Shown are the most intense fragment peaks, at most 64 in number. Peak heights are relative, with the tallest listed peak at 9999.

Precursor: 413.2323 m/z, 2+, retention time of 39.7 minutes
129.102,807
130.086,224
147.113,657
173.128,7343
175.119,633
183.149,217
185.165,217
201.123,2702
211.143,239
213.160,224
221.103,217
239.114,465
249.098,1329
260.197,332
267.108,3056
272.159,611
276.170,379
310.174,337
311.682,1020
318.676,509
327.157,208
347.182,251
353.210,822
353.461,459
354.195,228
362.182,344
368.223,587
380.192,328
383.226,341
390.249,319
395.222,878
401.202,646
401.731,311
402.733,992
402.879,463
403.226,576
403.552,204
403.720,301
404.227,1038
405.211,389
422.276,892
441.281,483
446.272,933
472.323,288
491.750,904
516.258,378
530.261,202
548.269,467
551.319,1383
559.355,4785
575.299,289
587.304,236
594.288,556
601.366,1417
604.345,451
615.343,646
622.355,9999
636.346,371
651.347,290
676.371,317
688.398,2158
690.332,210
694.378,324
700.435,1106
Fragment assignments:
m/z 175.12: y_1
m/z 239.11: a_2
m/z 249.10: b_2-H2O
m/z 267.11: b_2
m/z 272.16: internal SLA
m/z 362.18: b_3-H2O
m/z 380.19: b_3
m/z 404.23: p-H2O^2
m/z 446.27: y_4
m/z 559.36: y_5
m/z 651.35: b_6
m/z 688.40: y_6
Proposed peptide: HQ(deam)LSLAR (very likely, 95%)
Modifications: deamidation on Q2
Chemical formula: C35H60N12O11
Theoretical neutral mass: 824.4505 Da
Error: -0.5 ppm
Share of listed intensity explained: 26%
Backbone bonds with an ion: 4 of 6
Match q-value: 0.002

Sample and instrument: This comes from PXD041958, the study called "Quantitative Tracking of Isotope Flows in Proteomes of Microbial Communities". Sample details: organism: acid mine drainage microbial community; material: biofilm; time: time point 0; setting: laboratory bioreactor, 40 °C, aerobic. The proteins were cleaved with trypsin. Instrument and fragmentation method: LTQ Orbitrap Velos, CID.